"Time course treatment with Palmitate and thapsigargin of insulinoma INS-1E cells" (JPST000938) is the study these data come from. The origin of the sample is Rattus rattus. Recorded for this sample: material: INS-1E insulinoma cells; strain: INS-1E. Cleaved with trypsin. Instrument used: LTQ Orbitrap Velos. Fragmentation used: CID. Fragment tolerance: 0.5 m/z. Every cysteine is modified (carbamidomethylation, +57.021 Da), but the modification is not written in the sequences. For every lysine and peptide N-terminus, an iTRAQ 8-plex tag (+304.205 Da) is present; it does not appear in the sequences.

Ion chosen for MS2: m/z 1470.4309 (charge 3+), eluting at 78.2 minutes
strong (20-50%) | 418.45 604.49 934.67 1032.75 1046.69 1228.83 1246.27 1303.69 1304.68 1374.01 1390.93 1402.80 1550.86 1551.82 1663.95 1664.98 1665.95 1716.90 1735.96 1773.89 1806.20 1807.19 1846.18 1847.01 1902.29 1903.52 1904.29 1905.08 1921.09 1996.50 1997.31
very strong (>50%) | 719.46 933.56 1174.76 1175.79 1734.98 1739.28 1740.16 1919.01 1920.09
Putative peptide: LADDVDLEQVANETHGHVGADLAALCSEAALQAIRK
Confidence: 0.99
Calculated mass: 4408.2906 Da
Error: -4.5 ppm
Matched intensity: 81%
Bond coverage: 17 of 35
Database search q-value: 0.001
Assigned peaks:
m/z 1032.75: y6
m/z 1174.76: y8
m/z 1390.93: y10
m/z 1550.86: y11
m/z 1663.95: y12
m/z 1734.98: y13
m/z 1806.20: y14
m/z 1919.01: y15
m/z 1739.28: y30(2+)
m/z 1846.18: y32(2+)
m/z 1903.52: y33(2+)
m/z 1996.50: y35(2+)
m/z 418.45: b1
m/z 604.49: b3
m/z 719.46: b4
m/z 933.56: b6
m/z 1046.69: b7
m/z 1303.69: b9
m/z 1402.80: b10
m/z 1716.90: b13
m/z 1246.27: b21(2+)
m/z 1374.01: b24(2+)
m/z 1902.29: b34(2+)
m/z 934.67: b6 isotope
m/z 1175.79: y8 isotope
m/z 1304.68: b9 isotope
m/z 1551.82: y11 isotope
m/z 1664.98: y12 isotope
m/z 1735.96: y13 isotope
m/z 1807.19: y14 isotope
m/z 1920.09: y15 isotope